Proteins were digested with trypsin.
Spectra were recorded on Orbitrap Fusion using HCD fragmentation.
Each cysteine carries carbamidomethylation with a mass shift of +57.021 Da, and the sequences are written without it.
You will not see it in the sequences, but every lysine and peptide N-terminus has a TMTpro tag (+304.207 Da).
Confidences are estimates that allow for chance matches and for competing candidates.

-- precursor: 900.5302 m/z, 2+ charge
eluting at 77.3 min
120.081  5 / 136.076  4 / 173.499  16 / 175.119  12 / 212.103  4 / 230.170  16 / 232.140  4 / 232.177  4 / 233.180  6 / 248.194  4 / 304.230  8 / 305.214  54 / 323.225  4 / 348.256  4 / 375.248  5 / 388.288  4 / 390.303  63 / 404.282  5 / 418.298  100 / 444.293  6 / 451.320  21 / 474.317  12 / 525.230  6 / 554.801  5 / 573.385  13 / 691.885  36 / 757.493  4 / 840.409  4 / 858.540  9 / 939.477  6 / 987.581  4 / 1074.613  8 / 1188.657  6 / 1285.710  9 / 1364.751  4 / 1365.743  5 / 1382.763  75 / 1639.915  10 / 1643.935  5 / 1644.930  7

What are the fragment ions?
175.119 [y1] | 212.103 [int. PN] | 232.140 [y2] | 305.214 [intact tag] | 390.303 [a1] | 418.298 [b1] | 444.293 [y4] | 525.230 [int. PPNSE] | 691.885 [y13++] | 757.493 [y7] | 858.540 [y8] | 987.581 [y9] | 1074.613 [y10] | 1188.657 [y11] | 1285.710 [y12] | 1364.751 [y13-H2O] | 1365.743 [y13-NH3] | 1382.763 [y13]

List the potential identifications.
IPPNSETTLVLVGR, 0.99

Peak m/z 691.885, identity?
The peak at m/z 691.885 is y13++: the last 13 residues (PPNSETTLVLVGR), charge 2+.

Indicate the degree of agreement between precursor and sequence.
Calculated m/z: 900.5311; error: -1.1 ppm.

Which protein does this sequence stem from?
Band 3 anion transport protein (Slc4a1, P23562), residues 233 to 246.